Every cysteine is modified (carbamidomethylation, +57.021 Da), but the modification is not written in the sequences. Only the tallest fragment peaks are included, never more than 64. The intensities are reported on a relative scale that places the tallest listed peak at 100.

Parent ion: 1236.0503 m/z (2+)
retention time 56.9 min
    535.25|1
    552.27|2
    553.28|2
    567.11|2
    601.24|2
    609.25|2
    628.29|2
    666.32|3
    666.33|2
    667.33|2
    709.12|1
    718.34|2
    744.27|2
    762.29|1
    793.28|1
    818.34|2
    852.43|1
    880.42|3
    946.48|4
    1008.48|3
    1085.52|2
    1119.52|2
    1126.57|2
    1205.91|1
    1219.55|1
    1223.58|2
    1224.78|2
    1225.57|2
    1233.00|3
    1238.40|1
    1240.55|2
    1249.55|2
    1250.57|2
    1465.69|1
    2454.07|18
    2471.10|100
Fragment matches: 552.27: y4, 666.32: y5 +N, 1008.48: y8 +ENV, 1223.58: y10 +TN, 1465.69: y12 +EI, 535.25: y4-NH3, 2471.10: p
Ranking:
1) MDDINTSQTEITNENVNFETR - probable
Calculated mass: 2470.0918 Da
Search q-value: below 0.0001
Measured neutral mass: 2470.086 Da

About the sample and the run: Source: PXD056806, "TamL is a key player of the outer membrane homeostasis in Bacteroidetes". This one is from Flavobacterium johnsoniae. The sample: medium: CYE medium. The proteins had been digested by trypsin. Note that the instrument was timsTOF Pro.